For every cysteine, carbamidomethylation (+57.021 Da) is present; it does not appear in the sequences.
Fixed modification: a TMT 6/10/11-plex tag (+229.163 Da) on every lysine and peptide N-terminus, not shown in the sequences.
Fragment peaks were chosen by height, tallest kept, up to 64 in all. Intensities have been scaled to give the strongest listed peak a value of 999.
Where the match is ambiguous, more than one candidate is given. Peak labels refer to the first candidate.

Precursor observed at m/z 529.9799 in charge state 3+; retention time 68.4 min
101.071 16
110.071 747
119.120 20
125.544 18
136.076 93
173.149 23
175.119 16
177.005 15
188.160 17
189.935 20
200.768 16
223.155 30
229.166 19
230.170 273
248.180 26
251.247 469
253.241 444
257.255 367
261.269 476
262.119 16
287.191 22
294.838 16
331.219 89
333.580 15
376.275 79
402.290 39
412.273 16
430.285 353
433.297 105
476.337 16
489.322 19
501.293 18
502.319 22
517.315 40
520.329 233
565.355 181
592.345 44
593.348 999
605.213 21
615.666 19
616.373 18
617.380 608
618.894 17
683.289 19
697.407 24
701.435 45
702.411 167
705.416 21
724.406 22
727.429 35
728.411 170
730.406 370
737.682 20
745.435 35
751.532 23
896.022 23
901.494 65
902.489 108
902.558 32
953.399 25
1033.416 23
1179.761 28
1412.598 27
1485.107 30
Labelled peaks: 376.275 [y1 +K], 433.297 [y2 +G], 520.329 [y3 +S], 617.380 [y4 +P], 745.435 [y5 +Q], 331.219 [b1 +T], 430.285 [b2 +V], 593.348 [b3 +Y], 730.406 [b4 +H], 502.319 [y3-18], 727.429 [y5-18], 728.411 [y5-17], 412.273 [b2-18], 402.290 [a2], 565.355 [a3], 702.411 [a4], 101.071 [immonium Q], 110.071 [immonium H], 136.076 [immonium Y], 230.170 [whole tag]
Ranked matches:
  TVYHIQPSGK, 99%
Modified residues: only the fixed ones; Elemental formula: C67[13C]8H120N16[15N]2O19; Calculated monoisotopic mass: 1586.9186 Da; Bonds covered: 9 of 9; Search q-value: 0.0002; Protein match: S-adenosylmethionine synthase (MGAL_10B001377, A0A8B6BFG4); Position in protein: 256-265; Species: Mytilus galloprovincialis; Measured neutral mass: 1586.918 Da

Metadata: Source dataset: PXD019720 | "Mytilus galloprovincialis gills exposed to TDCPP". The sample derives from Mytilus galloprovincialis. Digestion enzyme: trypsin. Data were collected on LTQ Orbitrap Elite.